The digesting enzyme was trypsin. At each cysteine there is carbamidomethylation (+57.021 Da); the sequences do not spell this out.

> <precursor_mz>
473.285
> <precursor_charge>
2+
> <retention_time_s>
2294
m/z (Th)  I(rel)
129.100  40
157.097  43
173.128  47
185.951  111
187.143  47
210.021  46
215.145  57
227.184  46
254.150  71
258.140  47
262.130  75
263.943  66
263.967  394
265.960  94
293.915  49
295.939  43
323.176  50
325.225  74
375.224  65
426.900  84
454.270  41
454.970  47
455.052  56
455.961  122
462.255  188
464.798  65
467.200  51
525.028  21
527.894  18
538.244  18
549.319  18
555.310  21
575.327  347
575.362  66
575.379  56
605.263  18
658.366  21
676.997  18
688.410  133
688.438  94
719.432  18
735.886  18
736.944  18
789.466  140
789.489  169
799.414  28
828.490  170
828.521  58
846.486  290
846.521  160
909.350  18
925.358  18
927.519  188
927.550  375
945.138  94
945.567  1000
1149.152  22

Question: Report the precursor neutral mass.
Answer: A neutral mass of 944.555 Da follows from (m/z − 1.00728) × 2.

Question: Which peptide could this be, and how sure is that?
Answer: VGTILSIDK - 95%

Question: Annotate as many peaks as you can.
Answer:
  846.49 y(8)
  462.26 y(4)
  828.49 y(8)-18
  789.47 y(7)
  375.22 y(3)
  258.14 b(3)
  157.10 b(2)
  129.10 a(2)

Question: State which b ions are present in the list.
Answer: b2 and b3.

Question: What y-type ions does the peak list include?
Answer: y3, y4, y7 and y8.

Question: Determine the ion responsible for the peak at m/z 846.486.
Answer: The ion y(8) gives the peak at m/z 846.486; it corresponds to the last 8 residues (GTILSIDK), charge 1+.